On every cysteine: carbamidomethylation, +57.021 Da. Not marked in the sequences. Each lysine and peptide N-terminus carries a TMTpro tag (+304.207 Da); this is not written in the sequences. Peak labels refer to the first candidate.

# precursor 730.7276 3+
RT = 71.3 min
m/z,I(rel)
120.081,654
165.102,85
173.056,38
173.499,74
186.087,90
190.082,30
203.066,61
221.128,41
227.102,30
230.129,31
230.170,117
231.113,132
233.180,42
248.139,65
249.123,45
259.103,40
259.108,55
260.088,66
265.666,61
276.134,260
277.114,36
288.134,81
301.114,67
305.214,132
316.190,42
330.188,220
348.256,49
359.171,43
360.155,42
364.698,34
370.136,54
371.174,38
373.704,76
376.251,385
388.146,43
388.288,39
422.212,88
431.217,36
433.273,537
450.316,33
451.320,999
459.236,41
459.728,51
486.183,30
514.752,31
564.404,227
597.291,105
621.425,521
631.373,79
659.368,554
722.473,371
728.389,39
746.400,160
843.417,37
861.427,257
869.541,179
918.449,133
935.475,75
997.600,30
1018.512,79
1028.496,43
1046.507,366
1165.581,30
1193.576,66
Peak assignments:
y1 +K 451.320
y2 +I 564.404
y3 +G 621.425
y4 +T 722.473
y5 +F 869.541
y6 +Q 997.600
b1 +A 376.251
b2 +G 433.273
b4 +PE 659.368
b5 +S 746.400
b6 +D 861.427
b7 +G 918.449
b8 +Q 1046.507
b9 +F 1193.576
b5-H2O 728.389
b6-H2O 843.417
b8-H2O 1028.496
a1 348.256
a4 631.373
a8 1018.512
a9 1165.581
internal DG 173.056
internal GQ 186.087
internal SD 203.066
internal FT-CO 221.128
internal PE 227.102
internal FT-H2O 231.113
internal QF-CO 248.139
internal FT 249.123
internal SDG 260.088
internal QF 276.134
internal DGQ 301.114
internal SDGQ 388.146
internal PESDG 486.183
imm. F 120.081
whole tag 305.214
Candidate: AGPESDGQFQFTGIK - near certain, 99%
Mods: only the fixed ones; Bond coverage: 13 of 14; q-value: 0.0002

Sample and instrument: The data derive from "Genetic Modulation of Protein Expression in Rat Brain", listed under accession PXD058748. Sample origin: Rattus norvegicus. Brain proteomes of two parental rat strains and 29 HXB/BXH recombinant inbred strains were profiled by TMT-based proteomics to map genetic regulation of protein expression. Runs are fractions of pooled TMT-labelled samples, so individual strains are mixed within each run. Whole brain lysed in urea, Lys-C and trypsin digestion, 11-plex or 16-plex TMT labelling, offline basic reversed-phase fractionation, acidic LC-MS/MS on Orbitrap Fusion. The protease here was trypsin. The instrument in this experiment was Orbitrap Fusion; ions were fragmented by HCD.